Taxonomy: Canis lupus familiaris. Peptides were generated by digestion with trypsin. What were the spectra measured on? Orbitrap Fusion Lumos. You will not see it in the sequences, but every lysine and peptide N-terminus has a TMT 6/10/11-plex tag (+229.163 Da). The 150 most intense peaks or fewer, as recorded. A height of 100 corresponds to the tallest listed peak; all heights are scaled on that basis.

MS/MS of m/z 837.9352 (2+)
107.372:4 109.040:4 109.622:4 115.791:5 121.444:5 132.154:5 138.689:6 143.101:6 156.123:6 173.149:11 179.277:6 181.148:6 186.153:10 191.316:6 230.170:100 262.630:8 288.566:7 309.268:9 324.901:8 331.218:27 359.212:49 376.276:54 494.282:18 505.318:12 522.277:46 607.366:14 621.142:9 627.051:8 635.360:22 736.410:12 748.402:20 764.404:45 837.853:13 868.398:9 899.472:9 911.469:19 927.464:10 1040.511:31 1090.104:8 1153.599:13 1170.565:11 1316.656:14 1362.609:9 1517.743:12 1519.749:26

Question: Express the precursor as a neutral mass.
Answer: Mass (neutral) 1673.856 Da, computed as (m/z − 1.00728) × 2.

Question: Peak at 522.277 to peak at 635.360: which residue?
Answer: The spacing comes out at 113.083. That corresponds to leucine or isoleucine (L/I), residue mass 113.084.

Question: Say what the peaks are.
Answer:
y1: 376.276
y2: 505.318
y4: 748.402
y5: 911.469
y6: 1040.511
y7: 1153.599
y8: 1316.656
b1: 359.212
b2: 522.277
b3: 635.360
b4: 764.404
b5: 927.464
a1: 331.218
a2: 494.282
a3: 607.366
a4: 736.410
a5: 899.472
tag ion: 230.170

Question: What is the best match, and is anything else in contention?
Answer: EYIEYNEEK
How sure: very strong, 99%
Close rivals: nothing close

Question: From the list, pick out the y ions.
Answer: y1, y2, y4, y5, y6, y7 and y8.

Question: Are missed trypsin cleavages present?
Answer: None were missed.